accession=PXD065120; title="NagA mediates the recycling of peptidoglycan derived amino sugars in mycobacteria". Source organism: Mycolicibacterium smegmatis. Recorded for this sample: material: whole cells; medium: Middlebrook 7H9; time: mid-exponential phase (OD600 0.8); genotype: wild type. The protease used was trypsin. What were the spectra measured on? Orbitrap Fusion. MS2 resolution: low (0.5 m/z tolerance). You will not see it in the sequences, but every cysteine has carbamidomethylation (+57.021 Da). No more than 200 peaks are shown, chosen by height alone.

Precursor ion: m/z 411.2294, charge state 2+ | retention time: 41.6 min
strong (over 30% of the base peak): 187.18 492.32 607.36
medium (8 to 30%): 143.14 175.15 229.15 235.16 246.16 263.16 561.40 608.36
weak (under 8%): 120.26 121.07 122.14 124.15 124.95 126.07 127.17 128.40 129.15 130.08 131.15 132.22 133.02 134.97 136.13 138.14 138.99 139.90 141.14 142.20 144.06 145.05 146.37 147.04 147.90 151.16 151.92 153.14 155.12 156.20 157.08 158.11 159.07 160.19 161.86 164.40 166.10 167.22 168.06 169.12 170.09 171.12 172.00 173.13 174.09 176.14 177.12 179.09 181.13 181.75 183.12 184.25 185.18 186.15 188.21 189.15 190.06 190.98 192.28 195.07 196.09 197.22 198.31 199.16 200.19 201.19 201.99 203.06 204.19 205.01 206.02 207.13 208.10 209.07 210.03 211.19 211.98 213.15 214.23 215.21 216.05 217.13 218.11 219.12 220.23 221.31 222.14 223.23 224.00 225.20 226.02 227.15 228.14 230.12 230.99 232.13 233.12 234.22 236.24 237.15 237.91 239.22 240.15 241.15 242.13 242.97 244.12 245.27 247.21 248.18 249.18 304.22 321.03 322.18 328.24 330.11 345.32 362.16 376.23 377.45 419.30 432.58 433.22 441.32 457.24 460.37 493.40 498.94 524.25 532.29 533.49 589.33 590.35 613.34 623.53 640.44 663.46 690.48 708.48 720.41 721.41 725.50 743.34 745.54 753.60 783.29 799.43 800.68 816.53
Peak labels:
| m/z | ion |
|---|---|
| 187.18 | a2 |
| 607.36 | y5 |
| 492.32 | y4 |
| 175.15 | y1 |
| 608.36 | y5+i |
| 229.15 | y2-NH3 |
| 246.16 | y2 |
| 158.11 | y1-NH3 |
| 215.21 | b2 |
| 345.32 | y3 |
| 493.40 | y4+i |
| 328.24 | y3-NH3 |
| 720.41 | y6 |
| 197.22 | b2-H2O |
| 590.35 | y5-NH3 |
| 330.11 | b3 |
| 589.33 | y5-H2O |
| 721.41 | y6+i |
Interpretation: TLDFVAR, 99%
Modifications: none; Formula: C37H60N10O11; Calculated mass: 820.4443 Da; Share of listed intensity explained: 52%; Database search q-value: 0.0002; Protein match: Aromatic amino acid aminotransferase (pat, A0R5X8); Protein's organism: Mycolicibacterium smegmatis; Observed mass: 820.444 Da